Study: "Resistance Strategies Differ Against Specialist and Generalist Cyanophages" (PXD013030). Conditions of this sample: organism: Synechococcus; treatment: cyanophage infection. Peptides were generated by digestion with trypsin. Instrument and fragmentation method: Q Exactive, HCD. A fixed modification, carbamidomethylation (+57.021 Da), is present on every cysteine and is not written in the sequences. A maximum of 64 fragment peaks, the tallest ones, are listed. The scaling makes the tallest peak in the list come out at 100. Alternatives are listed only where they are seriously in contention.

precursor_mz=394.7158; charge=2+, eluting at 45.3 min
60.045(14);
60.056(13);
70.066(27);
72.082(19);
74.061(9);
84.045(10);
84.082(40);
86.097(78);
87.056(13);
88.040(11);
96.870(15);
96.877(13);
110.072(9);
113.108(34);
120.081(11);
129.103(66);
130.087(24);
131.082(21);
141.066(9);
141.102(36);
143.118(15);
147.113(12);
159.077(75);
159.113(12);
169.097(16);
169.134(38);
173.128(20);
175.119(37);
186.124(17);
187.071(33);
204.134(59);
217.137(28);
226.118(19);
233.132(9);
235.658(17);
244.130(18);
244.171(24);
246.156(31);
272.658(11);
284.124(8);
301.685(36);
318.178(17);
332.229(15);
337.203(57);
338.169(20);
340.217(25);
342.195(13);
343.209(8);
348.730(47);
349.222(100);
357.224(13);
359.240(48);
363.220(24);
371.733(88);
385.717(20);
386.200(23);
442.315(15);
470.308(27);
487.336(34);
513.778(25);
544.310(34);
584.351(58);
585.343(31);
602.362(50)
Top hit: DADKIAR (prob. 0.99)
Modifications: none
Elemental formula: C32H57N11O12
Theoretical neutral mass: 787.4188 Da
Precursor mass error: -2.2 ppm
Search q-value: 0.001
Neutral mass: 787.417 Da
Order not fixed by the main ion series: none
Matched peaks: 175.119: y1+ +R; 246.156: y2+ +A; 359.240: y3+ +I; 487.336: y4+ +K; 244.171: y4++; 602.362: y5+ +D; 301.685: y5++; 337.203: y6++ +A; 187.071: b2+ +DA; 470.308: y4-NH3+; 235.658: y4-NH3++; 584.351: y5-H2O+; 88.040: a1+; 159.077: a2+; 386.200: precursor-NH3++; 84.082: imm. K-NH3; 86.097: imm. L/I